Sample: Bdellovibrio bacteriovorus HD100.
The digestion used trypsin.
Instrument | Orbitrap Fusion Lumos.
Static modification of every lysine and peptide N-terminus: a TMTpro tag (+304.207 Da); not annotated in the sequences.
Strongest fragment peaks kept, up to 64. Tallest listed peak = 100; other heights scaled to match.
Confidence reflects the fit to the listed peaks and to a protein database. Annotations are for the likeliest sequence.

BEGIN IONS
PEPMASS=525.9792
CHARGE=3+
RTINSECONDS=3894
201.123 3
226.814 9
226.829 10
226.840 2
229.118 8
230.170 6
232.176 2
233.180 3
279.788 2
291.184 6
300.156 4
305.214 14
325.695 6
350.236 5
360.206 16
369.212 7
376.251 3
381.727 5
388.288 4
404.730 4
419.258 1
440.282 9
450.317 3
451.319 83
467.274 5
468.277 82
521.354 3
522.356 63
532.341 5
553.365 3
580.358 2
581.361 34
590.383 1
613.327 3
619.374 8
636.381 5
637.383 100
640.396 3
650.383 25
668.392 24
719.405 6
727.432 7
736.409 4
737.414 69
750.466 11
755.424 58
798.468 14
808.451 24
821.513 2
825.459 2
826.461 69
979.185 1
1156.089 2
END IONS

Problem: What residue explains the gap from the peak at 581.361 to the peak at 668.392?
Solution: The gap equals 87.031 and corresponds to serine (S), which has a residue mass of 87.032.

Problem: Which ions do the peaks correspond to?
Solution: y1 +K = 451.319; y2 +A = 522.356; y3 +D = 637.383; y4 +I = 750.466; b1 +Y = 468.277; b2 +L = 581.361; b3 +S = 668.392; b4 +S = 755.424; b5 +A = 826.461; y3-H2O = 619.374; b3-H2O = 650.383; b4-H2O = 737.414; b5-H2O = 808.451; a1 = 440.282; a2 = 553.365; a3 = 640.396; a4 = 727.432; a5 = 798.468; internal-LS = 201.123; internal-ID = 229.118; internal-AID = 300.156; tag ion = 305.214

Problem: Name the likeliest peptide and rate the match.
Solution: {"YLSSAIDAK": "secure, 99%"}

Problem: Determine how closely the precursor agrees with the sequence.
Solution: The calculated m/z equals 525.9794; accordingly, the error equals -0.5 ppm.

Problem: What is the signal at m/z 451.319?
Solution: The peak at m/z 451.319 belongs to y1, i.e. the last residue (K), charge 1+.

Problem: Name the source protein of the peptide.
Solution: 3-dehydroquinate synthase C-terminal domain-containing protein (Bd3496, Q6MHP4), residues 18 to 26.